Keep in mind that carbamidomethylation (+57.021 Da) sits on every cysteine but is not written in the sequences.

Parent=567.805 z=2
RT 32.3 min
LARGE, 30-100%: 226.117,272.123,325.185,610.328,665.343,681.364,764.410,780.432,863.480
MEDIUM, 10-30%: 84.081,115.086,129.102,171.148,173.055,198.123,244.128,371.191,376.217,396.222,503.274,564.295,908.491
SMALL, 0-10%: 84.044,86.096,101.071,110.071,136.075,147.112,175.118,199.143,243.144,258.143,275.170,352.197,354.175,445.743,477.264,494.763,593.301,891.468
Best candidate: DGVVVTSTTQK
Reliability: 0.99
Next best: none
Mods: none
Chemical formula: C47H83N13O19
Monoisotopic mass: 1133.5928 Da
Bond coverage: 9 of 10
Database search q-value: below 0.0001
Protein match: SLK (MEDL_49682, A0A8S3U181)
Order not shown by the fragments: D1-G2
Annotation: 272.123 (b3), 665.343 (y6), 764.410 (y7), 863.480 (y8), 244.128 (a3), 129.102 (y1-H2O), 173.055 (b2), 564.295 (y5), 84.081 (imm. K-NH3), 371.191 (b4), 376.217 (y3), 101.071 (imm. Q), 147.112 (y1), 258.143 (y2-NH3), 477.264 (y4), 275.170 (y2), 84.044 (imm. Q-NH3)
Likely also present: GAPQVAPSGPPR (2+, m/z 567.31): 175.118 (y1), 226.117 (b3), 354.175 (b4), 610.328 (y6), 681.364 (y7), 780.432 (y8), 908.491 (y9)

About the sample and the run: Taxon: Mytilus edulis. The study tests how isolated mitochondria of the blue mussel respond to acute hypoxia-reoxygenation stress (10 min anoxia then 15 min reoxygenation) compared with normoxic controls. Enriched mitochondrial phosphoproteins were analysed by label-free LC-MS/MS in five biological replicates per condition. Conditions of this sample: material: digestive gland mitochondria; extract: phosphoprotein enrichment; treatment: hypoxia-reoxygenation (10 min anoxia, 15 min reoxygenation). For digestion, trypsin was used. The data come from Q Exactive.